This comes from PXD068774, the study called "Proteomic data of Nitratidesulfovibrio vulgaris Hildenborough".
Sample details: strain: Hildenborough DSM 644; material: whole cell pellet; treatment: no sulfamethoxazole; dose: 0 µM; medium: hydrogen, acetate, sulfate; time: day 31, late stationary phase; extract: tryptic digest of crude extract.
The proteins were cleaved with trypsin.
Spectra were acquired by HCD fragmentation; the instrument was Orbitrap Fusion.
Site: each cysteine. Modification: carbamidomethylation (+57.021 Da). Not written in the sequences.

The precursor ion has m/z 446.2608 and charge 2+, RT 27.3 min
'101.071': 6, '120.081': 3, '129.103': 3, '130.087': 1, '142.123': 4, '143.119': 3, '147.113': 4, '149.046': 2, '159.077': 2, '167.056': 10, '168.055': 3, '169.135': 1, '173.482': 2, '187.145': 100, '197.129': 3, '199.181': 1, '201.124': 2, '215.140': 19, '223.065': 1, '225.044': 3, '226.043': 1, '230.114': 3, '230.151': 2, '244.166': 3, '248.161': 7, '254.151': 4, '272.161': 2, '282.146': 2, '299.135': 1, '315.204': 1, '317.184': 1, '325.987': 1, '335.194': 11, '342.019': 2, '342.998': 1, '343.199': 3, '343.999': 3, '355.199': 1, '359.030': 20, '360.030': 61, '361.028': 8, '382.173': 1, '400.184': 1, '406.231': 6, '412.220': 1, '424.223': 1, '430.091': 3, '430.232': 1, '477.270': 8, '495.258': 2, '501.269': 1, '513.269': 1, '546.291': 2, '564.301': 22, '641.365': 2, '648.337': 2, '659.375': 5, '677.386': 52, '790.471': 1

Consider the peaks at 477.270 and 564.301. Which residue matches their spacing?
Taking the difference yields 87.031, in agreement with serine (S), residue mass 87.032.

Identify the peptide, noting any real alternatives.
TILSAASTK
Estimated probability: 0.99
Other contenders: -

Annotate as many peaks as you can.
y1: 147.113
y2: 248.161
y3: 335.194
y4: 406.231
y5: 477.270
y6: 564.301
y7: 677.386
y8: 790.471
b2: 215.140
y1-H2O: 129.103
y1-NH3: 130.087
y2-H2O: 230.151
y3-H2O: 317.184
y6-H2O: 546.291
y7-H2O: 659.375
b2-H2O: 197.129
a2: 187.145
int SA: 159.077
int LS: 201.124
int SAA: 230.114
int LSA-H2O: 254.151
int LSA: 272.161
int LSAA: 343.199

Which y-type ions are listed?
y1, y2, y3, y4, y5, y6, y7 and y8.

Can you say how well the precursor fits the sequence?
Calculated m/z: 446.2609; error: -0.3 ppm.

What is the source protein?
RNA-binding protein KhpA (khpA, Q72DU1), residues 58 to 66.